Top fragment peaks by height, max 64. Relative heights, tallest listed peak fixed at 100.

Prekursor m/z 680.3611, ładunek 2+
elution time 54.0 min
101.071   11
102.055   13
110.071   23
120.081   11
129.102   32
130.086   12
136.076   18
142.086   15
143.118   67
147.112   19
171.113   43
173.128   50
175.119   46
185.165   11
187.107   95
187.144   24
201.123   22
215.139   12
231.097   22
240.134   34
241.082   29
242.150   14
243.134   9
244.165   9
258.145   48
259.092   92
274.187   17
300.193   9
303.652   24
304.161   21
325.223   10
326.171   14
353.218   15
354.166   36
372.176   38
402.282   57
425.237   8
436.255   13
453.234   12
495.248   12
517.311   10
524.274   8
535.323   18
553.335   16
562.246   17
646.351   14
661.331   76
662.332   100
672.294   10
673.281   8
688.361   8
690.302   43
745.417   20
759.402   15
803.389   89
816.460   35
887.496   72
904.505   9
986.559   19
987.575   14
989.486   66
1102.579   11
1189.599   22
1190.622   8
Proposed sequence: GISIK[+58.0055]LQEEER
Reliability: 75%
Not ruled out: none found
Identified fragments: 175.119 = y1, 304.161 = y2, 562.246 = y4, 690.302 = y5, 803.389 = y6, 989.486 = y7, 495.248 = y7++, 1102.579 = y8, 1189.599 = y9, 171.113 = b2, 258.145 = b3, 672.294 = y5-H2O, 673.281 = y5-NH3, 240.134 = b3-H2O, 353.218 = b4-H2O, 143.118 = a2, 101.071 = Q immonium, 102.055 = E immonium

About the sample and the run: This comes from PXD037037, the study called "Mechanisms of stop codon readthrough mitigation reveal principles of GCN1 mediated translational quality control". The study's record names Caenorhabditis elegans and Homo sapiens. The digesting enzyme was trypsin. Instrument = Q Exactive HF; fragmentation = HCD.